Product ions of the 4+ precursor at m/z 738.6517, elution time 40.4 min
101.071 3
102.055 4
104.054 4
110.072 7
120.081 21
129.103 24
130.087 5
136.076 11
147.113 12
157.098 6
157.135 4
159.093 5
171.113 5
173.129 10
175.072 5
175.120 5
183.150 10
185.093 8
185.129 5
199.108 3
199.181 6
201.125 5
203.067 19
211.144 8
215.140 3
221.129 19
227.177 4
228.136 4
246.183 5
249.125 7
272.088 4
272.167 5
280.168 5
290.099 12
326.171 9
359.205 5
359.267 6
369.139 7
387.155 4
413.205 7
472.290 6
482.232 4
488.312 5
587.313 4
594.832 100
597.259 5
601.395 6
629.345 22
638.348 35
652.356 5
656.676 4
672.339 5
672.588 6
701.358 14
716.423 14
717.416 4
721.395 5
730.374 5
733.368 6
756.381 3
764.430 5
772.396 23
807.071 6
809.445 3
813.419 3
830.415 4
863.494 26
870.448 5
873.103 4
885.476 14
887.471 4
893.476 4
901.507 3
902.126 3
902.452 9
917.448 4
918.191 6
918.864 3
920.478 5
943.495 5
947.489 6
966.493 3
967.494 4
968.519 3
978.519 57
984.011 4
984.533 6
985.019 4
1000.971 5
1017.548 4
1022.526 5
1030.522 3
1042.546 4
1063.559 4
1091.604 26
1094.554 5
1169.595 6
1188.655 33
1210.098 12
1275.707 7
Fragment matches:
immonium F 120.081
y1 175.120
y4-NH3++ 228.136
y2 272.167
y3 359.205
y4 472.290
y5 587.313
b7-NH3 652.356
y6 701.358
y7 772.396
b9-H2O 809.445
y8 885.476
b11-NH3 978.519
y9 984.533
Likeliest peptide: GNGLTLLGTPAGVGDKAPSFNVLANDLSPR
P(correct): 90%
PTMs: none; Molecular formula: C129H211N37O42; Calculated mass: 2950.5512 Da; Share of listed intensity explained: 19%; Backbone bonds with an ion: 9 of 29; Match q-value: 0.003; From protein: Thiol peroxidase (tpX, Q72CQ5); Location: 13-42; Organism: Nitratidesulfovibrio vulgaris; Residues whose order the peaks leave open: G1-N21

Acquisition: The study covers Nitratidesulfovibrio vulgaris str. Hildenborough and Methanococcus maripaludis S2. The digesting enzyme was trypsin. Fragmentation: HCD; instrument: Orbitrap Exploris 480.